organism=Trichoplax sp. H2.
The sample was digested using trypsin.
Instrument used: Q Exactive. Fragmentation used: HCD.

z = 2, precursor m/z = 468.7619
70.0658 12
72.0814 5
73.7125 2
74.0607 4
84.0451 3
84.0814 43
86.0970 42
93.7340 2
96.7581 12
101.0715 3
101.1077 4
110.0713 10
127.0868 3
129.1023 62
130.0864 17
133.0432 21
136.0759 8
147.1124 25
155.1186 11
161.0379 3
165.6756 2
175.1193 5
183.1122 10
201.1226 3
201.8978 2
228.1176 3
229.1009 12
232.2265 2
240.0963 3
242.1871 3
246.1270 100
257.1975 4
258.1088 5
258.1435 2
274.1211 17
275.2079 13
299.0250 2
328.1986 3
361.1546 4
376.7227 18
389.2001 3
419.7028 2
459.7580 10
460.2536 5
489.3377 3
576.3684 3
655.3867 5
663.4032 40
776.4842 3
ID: C(cam)LSSTLKK
ID confidence: 99%
Modified residues: carbamidomethylation on C1
Elemental formula: C39H73N11O13S
Error: -1.9 ppm
Matched intensity: 75%
Cleavages seen: 6 of 7
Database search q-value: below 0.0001
Protein: Otoancorin (TRIADDRAFT_63601, B3RMR4)
Measured neutral mass: 935.509 Da
Ions assigned: {"immonium T": 74.0607, "immonium K-NH3": 84.0814, "immonium L/I": 86.0970, "immonium K": 101.1077, "y1-H2O": 129.1023, "y1-NH3": 130.0864, "a1": 133.0432, "y1": 147.1124, "internal LS-H2O": 183.1122, "internal LS": 201.1226, "internal LK": 242.1871, "a2": 246.1270, "y2-H2O": 257.1975, "b2": 274.1211, "y2": 275.2079, "b3": 361.1546, "internal LSST": 389.2001, "precursor-H2O^2": 459.7580, "precursor-NH3^2": 460.2536, "y4": 489.3377, "y5": 576.3684, "y6": 663.4032, "y7": 776.4842}